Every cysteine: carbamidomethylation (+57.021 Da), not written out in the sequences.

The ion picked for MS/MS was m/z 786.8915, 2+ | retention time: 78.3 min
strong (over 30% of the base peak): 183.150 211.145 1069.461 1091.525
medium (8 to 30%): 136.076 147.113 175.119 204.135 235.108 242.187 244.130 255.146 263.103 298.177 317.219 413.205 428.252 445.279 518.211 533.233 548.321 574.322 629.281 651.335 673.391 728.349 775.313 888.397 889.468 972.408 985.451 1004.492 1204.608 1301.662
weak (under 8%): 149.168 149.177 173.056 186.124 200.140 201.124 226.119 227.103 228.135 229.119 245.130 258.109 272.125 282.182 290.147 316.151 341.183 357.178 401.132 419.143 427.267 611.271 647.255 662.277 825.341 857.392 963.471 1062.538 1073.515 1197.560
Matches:
1. N(+0.98)GVPISDSEVEQIGK | 98%
Monoisotopic mass: 1571.7679 Da
Precursor error: +0.4 ppm
Explained intensity: 39%
Cleavages seen: 12 of 14
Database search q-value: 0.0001
Protein's organism: Fusobacterium nucleatum
Order not fixed by the main ion series: N1-G2, S8-E9
Ion assignments: 147.113 y1, 173.056 b2, 186.124 y2-H2O, 204.135 y2, 244.130 a3, 272.125 b3, 298.177 int(PIS), 316.151 int(ISD), 317.219 y3, 357.178 int(VEQ), 413.205 int(PISD), 419.143 int(SDSE), 427.267 y4-H2O, 428.252 y4-NH3, 445.279 y4, 574.322 y5, 629.281 int(PISDSE), 651.335 y12(2+), 673.391 y6, 889.468 y8, 1004.492 y9, 1073.515 y10-H2O, 1091.525 y10, 1204.608 y11, 1301.662 y12

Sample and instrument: Organism: Fusobacterium nucleatum subsp. nucleatum ATCC 23726. Experimental condition: strain: ATCC 23726; material: cells; genome: NZ_CP028109.1. Digestion: trypsin. Mass spectrometer Orbitrap Fusion, fragmentation HCD.